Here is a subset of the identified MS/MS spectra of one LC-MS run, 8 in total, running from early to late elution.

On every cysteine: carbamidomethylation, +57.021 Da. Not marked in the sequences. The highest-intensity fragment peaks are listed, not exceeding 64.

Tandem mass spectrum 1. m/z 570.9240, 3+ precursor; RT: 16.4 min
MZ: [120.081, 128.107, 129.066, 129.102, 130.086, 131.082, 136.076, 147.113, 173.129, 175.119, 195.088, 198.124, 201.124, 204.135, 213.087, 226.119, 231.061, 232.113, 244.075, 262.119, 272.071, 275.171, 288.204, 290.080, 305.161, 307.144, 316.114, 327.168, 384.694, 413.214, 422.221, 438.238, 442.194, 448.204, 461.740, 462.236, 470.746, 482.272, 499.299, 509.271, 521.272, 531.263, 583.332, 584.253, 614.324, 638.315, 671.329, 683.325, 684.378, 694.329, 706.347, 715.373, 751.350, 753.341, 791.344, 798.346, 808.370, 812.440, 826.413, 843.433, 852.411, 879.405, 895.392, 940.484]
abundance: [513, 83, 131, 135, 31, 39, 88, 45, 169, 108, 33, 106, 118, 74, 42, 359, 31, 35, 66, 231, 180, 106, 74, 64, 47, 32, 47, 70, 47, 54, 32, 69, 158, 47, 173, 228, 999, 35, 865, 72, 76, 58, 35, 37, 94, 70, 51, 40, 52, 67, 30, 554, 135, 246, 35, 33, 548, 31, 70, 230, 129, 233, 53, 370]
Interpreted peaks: y1+ = 147.113, y2+ = 307.144, y4+ = 584.253, y5+ = 683.325, y6+ = 798.346, y7+ = 895.392, y7++ = 448.204, y1-H2O+ = 129.102, y1-NH3+ = 130.086, a2+ = 131.082, Y immonium = 136.076
Candidates, best first: {"SAGHDGYKPDVYNCK": "85%"}

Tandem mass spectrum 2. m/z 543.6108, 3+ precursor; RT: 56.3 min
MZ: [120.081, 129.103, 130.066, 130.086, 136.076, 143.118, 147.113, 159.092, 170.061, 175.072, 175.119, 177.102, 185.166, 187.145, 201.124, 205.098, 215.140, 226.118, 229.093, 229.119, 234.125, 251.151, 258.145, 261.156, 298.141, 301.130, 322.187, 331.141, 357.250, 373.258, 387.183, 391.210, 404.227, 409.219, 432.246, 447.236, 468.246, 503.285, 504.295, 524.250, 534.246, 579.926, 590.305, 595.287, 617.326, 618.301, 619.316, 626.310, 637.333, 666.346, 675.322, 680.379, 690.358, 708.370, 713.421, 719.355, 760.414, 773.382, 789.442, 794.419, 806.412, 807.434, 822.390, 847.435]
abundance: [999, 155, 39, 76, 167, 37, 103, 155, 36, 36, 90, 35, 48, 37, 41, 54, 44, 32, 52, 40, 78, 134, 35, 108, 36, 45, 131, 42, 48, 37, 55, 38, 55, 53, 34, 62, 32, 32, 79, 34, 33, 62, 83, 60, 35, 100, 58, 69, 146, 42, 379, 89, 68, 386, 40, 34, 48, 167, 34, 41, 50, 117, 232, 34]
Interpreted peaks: y1+ = 147.113, y2+ = 261.156, y3+ = 447.236, y5+ = 618.301, y6+ = 675.322, y7+ = 822.390, b2+ = 251.151, b3+ = 322.187, b4+ = 409.219, b6+ = 637.333, b7+ = 708.370, b8+ = 807.434, y1-H2O+ = 129.103, y1-NH3+ = 130.086, b4-H2O+ = 391.210, b5-H2O+ = 504.295, b6-H2O+ = 619.316, b7-H2O+ = 690.358, int(FG-CO) = 177.102, int(SL) = 201.124, int(FG) = 205.098, int(GGN) = 229.093, int(LD) = 229.119, int(NW) = 301.130, F immonium = 120.081, W immonium = 159.092
Candidates, best first: {"LHASLDAVFGGNWNK": "99%"}

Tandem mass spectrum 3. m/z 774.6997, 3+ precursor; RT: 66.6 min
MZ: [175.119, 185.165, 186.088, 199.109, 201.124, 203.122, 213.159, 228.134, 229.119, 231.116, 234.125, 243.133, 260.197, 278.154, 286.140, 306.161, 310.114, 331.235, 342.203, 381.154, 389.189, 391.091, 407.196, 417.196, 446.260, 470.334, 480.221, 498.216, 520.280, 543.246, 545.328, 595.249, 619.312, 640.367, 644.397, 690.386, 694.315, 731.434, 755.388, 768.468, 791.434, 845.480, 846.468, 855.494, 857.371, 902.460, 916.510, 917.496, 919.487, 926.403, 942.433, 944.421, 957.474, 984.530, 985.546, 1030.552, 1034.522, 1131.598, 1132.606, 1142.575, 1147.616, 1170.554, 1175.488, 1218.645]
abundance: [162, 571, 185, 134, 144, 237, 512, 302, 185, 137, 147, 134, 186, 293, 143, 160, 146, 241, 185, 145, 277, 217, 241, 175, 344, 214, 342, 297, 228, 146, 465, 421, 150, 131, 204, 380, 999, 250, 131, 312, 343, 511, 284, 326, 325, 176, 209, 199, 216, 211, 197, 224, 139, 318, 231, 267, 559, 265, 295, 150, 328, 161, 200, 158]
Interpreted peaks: y2+ = 278.154, y3+ = 407.196, y4+ = 520.280, y6+ = 690.386, y7+ = 791.434, y8+ = 919.487, y9+ = 1034.522, y10+ = 1147.616, y11+ = 1218.645, b3+ = 310.114, b4+ = 381.154, b5+ = 480.221, b6+ = 595.249, b7+ = 694.315, b8+ = 857.371, b9+ = 944.421, b11+ = 1175.488, y3-H2O+ = 389.189, y8-NH3+ = 902.460, b9-H2O+ = 926.403, int(AVD) = 286.140
Candidates, best first: {"N(+0.98)GHAVDVYSCALDQTGLLEMK": "95%"}

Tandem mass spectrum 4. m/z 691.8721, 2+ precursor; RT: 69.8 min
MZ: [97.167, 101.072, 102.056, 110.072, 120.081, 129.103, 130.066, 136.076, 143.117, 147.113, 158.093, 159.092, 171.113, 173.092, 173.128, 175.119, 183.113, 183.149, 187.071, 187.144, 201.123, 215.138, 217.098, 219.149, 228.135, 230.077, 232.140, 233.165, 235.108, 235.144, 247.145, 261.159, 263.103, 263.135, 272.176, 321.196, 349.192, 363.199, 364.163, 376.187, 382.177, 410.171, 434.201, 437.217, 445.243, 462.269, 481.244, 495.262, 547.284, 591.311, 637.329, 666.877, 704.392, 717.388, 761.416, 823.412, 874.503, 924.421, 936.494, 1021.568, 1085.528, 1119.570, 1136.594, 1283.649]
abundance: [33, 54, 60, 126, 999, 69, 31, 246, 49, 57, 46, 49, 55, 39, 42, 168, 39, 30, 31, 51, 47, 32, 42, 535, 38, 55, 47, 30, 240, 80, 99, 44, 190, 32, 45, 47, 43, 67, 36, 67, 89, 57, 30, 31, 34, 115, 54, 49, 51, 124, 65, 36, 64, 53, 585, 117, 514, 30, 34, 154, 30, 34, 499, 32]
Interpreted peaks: y1+ = 175.119, y3+ = 363.199, y4+ = 462.269, y5+ = 591.311, y6+ = 704.392, y7+ = 761.416, y8+ = 874.503, y9+ = 1021.568, y10+ = 1136.594, b2+ = 247.145, y1-NH3+ = 158.093, y4-NH3+ = 445.243, y10-NH3+ = 1119.570, a2+ = 219.149, int(LG-CO) = 143.117, int(LG) = 171.113, int(FL-CO) = 233.165, int(FN(+0.98)-CO) = 235.108, int(FL) = 261.159, int(FN(+0.98)) = 263.103, int(N(+0.98)FL) = 376.187, int(FN(+0.98)F) = 410.171, E immonium = 102.056, F immonium = 120.081
Candidates, best first: {"VFN(+0.98)FLGLEVSTR": "99%"}

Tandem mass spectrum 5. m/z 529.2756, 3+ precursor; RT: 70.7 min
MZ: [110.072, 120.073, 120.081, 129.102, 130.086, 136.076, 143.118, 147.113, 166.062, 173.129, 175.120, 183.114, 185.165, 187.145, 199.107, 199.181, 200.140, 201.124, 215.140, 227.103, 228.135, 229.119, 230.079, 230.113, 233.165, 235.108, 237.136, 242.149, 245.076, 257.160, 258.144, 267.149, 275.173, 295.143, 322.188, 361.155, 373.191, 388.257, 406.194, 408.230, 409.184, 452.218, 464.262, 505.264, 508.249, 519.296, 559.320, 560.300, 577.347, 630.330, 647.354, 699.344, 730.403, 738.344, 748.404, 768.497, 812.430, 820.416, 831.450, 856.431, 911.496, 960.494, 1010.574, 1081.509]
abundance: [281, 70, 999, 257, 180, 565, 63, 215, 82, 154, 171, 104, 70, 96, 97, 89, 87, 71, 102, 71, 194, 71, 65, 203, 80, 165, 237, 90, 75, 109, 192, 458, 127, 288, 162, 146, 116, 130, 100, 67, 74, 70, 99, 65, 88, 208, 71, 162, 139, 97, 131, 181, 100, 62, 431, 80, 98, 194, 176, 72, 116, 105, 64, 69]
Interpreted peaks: y1+ = 147.113, y2+ = 275.173, y3+ = 388.257, y4+ = 519.296, y5+ = 647.354, y6+ = 748.404, b2+ = 295.143, b3+ = 408.230, b6+ = 738.344, y1-H2O+ = 129.102, y1-NH3+ = 130.086, y2-H2O+ = 257.160, y2-NH3+ = 258.144, y5-NH3+ = 630.330, y6-H2O+ = 730.403, a2+ = 267.149, int(TQM) = 361.155, int(QML) = 373.191, F immonium = 120.081
Candidates, best first: {"FFLTDNVTQMLQK via the M+1 peak": "99%"}

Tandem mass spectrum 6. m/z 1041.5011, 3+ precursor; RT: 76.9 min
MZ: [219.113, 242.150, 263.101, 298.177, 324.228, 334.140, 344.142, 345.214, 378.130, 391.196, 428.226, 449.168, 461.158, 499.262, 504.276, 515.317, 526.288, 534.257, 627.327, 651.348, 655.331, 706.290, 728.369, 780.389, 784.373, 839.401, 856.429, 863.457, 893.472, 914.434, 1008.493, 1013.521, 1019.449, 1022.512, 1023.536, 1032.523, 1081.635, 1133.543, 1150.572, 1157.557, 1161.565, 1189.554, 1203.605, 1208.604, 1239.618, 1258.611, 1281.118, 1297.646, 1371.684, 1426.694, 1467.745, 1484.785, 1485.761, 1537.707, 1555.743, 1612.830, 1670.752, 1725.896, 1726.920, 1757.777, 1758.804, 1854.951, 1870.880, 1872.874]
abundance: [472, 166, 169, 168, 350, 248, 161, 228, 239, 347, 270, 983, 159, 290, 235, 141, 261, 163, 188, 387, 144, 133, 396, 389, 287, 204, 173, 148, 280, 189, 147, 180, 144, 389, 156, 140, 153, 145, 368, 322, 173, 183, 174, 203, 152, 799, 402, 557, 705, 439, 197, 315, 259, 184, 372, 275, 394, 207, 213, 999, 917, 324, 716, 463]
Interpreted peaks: y4+ = 428.226, y5+ = 499.262, y6+ = 627.327, y7+ = 728.369, y8+ = 856.429, y11+ = 1157.557, y12+ = 1258.611, y13+ = 1371.684, y14+ = 1484.785, y15+ = 1612.830, y16+ = 1725.896, y16++ = 863.457, y17+ = 1854.951, b2+ = 219.113, b3+ = 334.140, b4+ = 449.168, y8-NH3+ = 839.401, y14-NH3+ = 1467.745, int(DDI) = 344.142, int(FDD) = 378.130
Candidates, best first: {"AFDDIGSTDDMVELQIITDSVQTQAGSHK via the M+1 peak": "99%"}

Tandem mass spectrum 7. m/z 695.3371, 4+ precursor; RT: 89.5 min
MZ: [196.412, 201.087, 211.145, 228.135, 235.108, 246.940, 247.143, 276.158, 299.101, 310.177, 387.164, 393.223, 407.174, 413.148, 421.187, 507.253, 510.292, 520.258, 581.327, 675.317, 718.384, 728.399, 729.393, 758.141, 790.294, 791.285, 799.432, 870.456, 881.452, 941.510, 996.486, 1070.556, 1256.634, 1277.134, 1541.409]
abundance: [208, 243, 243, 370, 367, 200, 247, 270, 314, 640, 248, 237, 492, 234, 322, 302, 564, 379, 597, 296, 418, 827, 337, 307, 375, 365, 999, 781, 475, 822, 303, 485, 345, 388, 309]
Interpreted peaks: y2+ = 310.177, y4+ = 510.292, y5+ = 581.327, y6+ = 728.399, y7+ = 799.432, y8+ = 870.456, y9+ = 941.510, y10+ = 1070.556, y11+ = 1256.634, b2+ = 247.143, b3+ = 407.174, b4+ = 520.258, int(AE) = 201.087, int(WEA) = 387.164, int(FCL) = 421.187
Candidates, best first: {"VFCLLGDGESAEGSVWEAAAFASIYK via the M+1 peak": "90%"}

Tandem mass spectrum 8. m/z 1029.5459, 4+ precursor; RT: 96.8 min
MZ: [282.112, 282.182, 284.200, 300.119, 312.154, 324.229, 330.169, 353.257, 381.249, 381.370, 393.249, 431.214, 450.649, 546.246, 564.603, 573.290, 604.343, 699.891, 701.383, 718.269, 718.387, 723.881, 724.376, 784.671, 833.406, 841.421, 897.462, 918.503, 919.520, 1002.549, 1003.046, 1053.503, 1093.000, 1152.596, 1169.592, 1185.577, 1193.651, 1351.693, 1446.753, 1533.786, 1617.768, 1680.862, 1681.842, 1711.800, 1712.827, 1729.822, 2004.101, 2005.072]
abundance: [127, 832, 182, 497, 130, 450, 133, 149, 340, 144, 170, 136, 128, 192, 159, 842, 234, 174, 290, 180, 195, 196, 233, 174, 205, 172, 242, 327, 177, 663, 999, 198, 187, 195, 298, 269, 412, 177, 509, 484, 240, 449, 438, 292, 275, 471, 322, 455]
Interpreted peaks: y5+ = 573.290, y6+ = 701.383, y13+ = 1446.753, y13++ = 723.881, y14+ = 1533.786, y15+ = 1680.862, y16++ = 897.462, y18+ = 2004.101, y18++ = 1002.549, b4+ = 431.214, b5+ = 546.246, b16+ = 1729.822, b3-H2O+ = 300.119, b16-H2O+ = 1711.800, int(PLA) = 282.182, int(LAV) = 284.200, int(IPL) = 324.229, int(TLD) = 330.169, int(PLAV) = 381.249, y13++ iso1 = 724.376, y18++ iso1 = 1003.046
Candidates, best first: {"DTTLDLFGTVEHGETIPLAVPLLFSPSGDIYLKPVDDK via the M+2 peak": "90%"}

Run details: The proteins were cleaved with trypsin. MS2 fragmentation method: HCD.